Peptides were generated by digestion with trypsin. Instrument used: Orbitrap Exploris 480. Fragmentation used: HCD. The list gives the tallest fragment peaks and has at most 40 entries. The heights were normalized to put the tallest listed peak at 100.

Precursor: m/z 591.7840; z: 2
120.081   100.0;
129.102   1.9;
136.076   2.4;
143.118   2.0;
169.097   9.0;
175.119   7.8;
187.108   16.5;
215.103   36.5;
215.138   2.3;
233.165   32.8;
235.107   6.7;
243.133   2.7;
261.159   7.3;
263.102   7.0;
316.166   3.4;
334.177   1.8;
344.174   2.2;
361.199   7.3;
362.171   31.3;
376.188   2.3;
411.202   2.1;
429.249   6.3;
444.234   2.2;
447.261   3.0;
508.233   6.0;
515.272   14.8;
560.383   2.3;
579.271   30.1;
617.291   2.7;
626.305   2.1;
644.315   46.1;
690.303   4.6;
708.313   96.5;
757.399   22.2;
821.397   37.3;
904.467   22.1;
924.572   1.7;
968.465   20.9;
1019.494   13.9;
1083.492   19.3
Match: VDFIEAM[+15.9949]WR
Confidence: 0.99
Alternative assignments: -
Mods: oxidation on M7
Molecular formula: C54H79N13O15S
Theoretical neutral mass: 1181.5539 Da
Intensity explained: 94%
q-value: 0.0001
Source protein: Superoxide dismutase (sodF1, D6B154)
Location: 180-188
Taxon: Streptomyces albidoflavus
Measured neutral mass: 1181.553 Da
Peak assignments:
imm F 120.081
y5 708.313
y5-CH4SO 644.315
y6 821.397
b2 215.103
int FI-CO 233.165
b3 362.171
y4 579.271
y6-CH4SO 757.399
y7-CH4SO 904.467
y7 968.465
y8 1083.492
a2 187.108
y4-CH4SO 515.272
y8-CH4SO 1019.494
y1 175.119
y2 361.199
int FI 261.159
int DF 263.102
int DF-CO 235.107
y3 508.233
y5-H2O 690.303
int IE 243.133
int DFI 376.188
int IE-CO 215.138
y2-NH3 344.174
y3-CH4SO 444.234
y6++ 411.202
a3 334.177